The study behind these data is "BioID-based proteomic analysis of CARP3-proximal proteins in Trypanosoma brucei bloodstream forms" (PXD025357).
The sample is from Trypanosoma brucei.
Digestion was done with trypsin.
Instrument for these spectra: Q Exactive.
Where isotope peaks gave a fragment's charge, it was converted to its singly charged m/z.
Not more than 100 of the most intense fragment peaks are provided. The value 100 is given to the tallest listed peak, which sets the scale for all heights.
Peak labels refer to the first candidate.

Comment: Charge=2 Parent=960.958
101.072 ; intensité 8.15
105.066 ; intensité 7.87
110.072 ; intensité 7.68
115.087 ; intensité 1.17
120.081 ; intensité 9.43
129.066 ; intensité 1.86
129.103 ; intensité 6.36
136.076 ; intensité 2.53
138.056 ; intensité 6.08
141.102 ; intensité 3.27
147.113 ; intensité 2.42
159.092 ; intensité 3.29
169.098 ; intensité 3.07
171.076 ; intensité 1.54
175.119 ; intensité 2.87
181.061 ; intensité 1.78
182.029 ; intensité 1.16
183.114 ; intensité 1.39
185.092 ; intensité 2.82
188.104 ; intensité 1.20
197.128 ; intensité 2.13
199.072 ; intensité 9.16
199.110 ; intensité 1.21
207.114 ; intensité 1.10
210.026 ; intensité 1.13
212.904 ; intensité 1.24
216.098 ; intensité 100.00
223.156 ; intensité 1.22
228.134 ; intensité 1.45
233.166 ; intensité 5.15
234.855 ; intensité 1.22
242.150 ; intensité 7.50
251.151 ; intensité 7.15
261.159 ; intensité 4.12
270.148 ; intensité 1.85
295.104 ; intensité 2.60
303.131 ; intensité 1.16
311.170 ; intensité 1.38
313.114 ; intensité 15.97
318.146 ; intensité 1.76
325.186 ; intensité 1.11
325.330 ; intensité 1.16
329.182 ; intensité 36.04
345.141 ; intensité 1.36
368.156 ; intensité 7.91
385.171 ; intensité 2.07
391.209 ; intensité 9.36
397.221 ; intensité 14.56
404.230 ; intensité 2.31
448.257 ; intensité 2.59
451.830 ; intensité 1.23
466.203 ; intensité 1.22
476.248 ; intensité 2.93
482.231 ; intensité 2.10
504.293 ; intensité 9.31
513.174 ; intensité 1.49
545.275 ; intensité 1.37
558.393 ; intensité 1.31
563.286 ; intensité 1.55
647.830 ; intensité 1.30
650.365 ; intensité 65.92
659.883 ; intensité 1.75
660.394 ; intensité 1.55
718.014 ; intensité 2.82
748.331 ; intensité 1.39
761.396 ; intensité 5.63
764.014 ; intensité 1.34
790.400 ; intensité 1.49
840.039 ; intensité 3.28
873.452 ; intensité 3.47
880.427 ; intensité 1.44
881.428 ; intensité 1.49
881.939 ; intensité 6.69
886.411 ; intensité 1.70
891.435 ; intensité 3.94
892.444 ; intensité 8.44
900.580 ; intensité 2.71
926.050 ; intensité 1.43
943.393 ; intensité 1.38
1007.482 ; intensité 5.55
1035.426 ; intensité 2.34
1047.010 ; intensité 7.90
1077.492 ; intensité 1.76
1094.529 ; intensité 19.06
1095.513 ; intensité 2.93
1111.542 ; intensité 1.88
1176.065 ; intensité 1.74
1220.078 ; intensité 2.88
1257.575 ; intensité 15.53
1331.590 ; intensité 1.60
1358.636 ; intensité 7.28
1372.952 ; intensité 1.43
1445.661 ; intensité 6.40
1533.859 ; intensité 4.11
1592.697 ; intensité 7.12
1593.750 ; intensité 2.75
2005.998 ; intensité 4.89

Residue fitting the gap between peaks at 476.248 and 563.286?
The gap comes to 87.038. The residue that fits is serine (S), residue mass 87.032.

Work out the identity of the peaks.
  397.221 y3
  650.365 y6
  1007.482 y9
  1094.529 y10
  1257.575 y11
  1358.636 y12
  1445.661 y13
  216.098 b2
  329.182 b3
  476.248 b4
  563.286 b5
  129.066 y1-H2O
  242.150 y2-H2O
  761.396 y7-NH3
  1077.492 y10-NH3
  199.072 b2-NH3
  311.170 b3-H2O
  545.275 b5-H2O
  188.104 a2
  448.257 a4
  223.156 internal HI-CO
  233.166 internal IF-CO
  251.151 internal HI
  261.159 internal IF
  391.209 internal PGVH
  504.293 internal PGVHI
  101.072 immonium Q
  110.072 immonium H
  120.081 immonium F
  136.076 immonium Y

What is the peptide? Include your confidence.
SQIFSTYSDNQPGVHIQ
Match probability: 99%